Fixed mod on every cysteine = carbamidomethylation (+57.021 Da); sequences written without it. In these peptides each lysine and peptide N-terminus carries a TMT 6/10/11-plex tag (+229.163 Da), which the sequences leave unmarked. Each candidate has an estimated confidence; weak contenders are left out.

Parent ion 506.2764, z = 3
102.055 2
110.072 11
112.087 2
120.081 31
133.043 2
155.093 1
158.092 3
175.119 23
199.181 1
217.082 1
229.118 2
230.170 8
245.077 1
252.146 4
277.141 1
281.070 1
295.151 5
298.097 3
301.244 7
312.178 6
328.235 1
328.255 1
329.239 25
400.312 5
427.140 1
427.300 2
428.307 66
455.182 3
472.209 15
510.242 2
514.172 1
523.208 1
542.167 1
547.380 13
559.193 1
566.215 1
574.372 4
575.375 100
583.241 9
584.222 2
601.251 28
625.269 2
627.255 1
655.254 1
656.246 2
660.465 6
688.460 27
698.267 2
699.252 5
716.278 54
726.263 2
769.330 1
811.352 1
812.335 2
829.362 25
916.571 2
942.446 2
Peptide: VVFIIDECHR
Certainty: 0.99
Modified residues: only the fixed ones
Formula: C65[13C]4H110N17[15N]O18S
Theoretical neutral mass: 1515.8071 Da
Error: +0.2 ppm
Matched intensity: 94%
Bond coverage: 9 of 9
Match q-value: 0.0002
Organism: Staphylococcus aureus
Measured neutral mass: 1515.807 Da
Marked peaks:
- y1, 175.119
- y2, 312.178
- y3, 472.209
- y4, 601.251
- y5, 716.278
- y6, 829.362
- y7, 942.446
- b1, 329.239
- b2, 428.307
- b3, 575.375
- b4, 688.460
- b6, 916.571
- y1-NH3, 158.092
- y2-NH3, 295.151
- y3-NH3, 455.182
- y4-H2O, 583.241
- y4-NH3, 584.222
- y5-H2O, 698.267
- y5-NH3, 699.252
- y6-H2O, 811.352
- y6-NH3, 812.335
- a1, 301.244
- a2, 400.312
- a3, 547.380
- a4, 660.465
- DE-CO internal, 217.082
- ID internal, 229.118
- DE internal, 245.077
- CH internal, 298.097
- ECH internal, 427.140
- DECH internal, 542.167
- immonium E, 102.055
- immonium H, 110.072
- immonium R-NH3, 112.087
- immonium F, 120.081
- immonium C(cam), 133.043
- tag ion, 230.170

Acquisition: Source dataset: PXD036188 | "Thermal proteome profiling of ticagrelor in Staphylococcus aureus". The sample analysed here came from Staphylococcus aureus. Sample details: tmt mix: ticagrelor doses and temperatures (2D thermal proteome profiling). enzyme=trypsin. The instrument in this experiment was Q Exactive.